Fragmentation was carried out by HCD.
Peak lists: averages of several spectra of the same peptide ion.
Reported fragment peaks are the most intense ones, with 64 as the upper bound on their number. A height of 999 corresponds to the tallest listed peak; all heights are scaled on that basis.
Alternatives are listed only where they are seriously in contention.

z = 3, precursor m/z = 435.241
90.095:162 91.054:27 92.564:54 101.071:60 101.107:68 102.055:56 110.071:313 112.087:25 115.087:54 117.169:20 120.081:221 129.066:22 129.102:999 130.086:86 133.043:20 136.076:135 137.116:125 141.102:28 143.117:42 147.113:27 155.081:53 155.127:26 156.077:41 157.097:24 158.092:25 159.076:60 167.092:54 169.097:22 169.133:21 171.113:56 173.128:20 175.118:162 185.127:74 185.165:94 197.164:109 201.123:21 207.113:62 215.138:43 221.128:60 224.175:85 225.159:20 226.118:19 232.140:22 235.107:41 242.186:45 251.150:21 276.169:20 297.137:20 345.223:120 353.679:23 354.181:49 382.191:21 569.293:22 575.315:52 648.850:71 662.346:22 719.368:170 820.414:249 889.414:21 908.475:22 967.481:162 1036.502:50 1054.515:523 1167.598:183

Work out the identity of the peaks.
- 175.118: y1 +R
- 232.140: y2 +G
- 345.223: y3 +I
- 575.315: y5 +TE
- 662.346: y6 +S
- 719.368: y7 +G
- 820.414: y8 +T
- 967.481: y9 +F
- 1054.515: y10 +S
- 1167.598: y11 +L
- 158.092: y1-NH3
- 1036.502: y10-H2O
- 102.055: imm. E
- 112.087: imm. R-NH3
- 120.081: imm. F

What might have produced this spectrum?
{"K(+8.01)LSFTGSTEIGR": "very high, 99%"}